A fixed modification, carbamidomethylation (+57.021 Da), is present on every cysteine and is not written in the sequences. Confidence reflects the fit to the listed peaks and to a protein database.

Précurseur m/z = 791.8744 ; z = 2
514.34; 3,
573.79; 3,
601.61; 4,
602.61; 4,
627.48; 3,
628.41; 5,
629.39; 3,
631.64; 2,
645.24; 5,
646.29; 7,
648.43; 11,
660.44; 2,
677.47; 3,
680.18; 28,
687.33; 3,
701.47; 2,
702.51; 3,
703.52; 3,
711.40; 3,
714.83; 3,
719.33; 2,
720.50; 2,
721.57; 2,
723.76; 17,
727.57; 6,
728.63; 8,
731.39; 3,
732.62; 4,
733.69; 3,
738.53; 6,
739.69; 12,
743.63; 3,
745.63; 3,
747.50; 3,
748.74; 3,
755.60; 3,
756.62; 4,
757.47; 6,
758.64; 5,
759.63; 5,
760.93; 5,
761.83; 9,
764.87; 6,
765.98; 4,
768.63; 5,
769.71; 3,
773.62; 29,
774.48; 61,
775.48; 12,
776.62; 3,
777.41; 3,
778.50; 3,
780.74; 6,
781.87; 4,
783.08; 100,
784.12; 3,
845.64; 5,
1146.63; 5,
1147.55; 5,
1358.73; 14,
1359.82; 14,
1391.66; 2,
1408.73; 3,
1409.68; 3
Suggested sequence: HSPDTAEGQLKEDR [secure]
Chemical formula: C64H103N21O26; Error: -2.6 ppm; Matched intensity: 39%; Bond coverage: 5 of 13; Organism: Mus musculus; Observed mass: 1581.734 Da; Residues whose order the peaks leave open: P3-E7, G8-Q9, L10-D13
Interpreted peaks:
660.44  y5
680.18  y12(2+)
723.76  y13(2+)
738.53  b7
777.41  b8-H2O
783.08  parent-H2O(2+)
845.64  y7
1358.73  y12
1359.82  y12 isotope
1391.66  b13-NH3
1408.73  b13
1409.68  b13 isotope

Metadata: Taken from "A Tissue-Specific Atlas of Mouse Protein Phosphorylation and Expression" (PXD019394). The sample under study is from Mus musculus. Recorded for this sample: run type: fraction series; material: brain; extract: whole proteome, in-gel tryptic digest; fraction: 3. Peptides were produced with trypsin as the protease. Mass spectrometer: LTQ Orbitrap. Fragmentation method: CID. Fragment masses are of low resolution, good to about 0.5 m/z.